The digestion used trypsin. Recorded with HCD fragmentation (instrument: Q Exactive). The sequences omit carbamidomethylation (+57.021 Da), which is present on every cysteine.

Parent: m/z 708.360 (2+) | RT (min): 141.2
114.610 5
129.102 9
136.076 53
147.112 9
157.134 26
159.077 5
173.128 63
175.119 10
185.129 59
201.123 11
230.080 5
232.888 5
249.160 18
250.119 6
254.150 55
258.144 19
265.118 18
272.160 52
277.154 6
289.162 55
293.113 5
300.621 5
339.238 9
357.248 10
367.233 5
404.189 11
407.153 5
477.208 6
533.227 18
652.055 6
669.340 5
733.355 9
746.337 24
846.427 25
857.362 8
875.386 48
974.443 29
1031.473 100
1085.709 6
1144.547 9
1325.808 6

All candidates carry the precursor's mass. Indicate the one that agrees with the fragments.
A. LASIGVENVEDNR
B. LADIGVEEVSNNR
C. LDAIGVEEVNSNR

LASIGVENVEDNR, choice A. For the b and y ions, the match counts are 11 for A, 3 for B and 2 for C.

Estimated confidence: very high, 99%
Assignments: 1031.473 -> y9 | 173.128 -> SI-CO internal | 185.129 -> b2 | 254.150 -> b3-H2O | 289.162 -> y2 | 272.160 -> b3 | 875.386 -> y7 | 974.443 -> y8 | 157.134 -> a2 | 746.337 -> y6 | 258.144 -> SIG internal | 533.227 -> y4 | 404.189 -> y3 | 201.123 -> SI internal | 175.119 -> y1 | 1144.547 -> y10 | 367.233 -> b4-H2O | 159.077 -> AS internal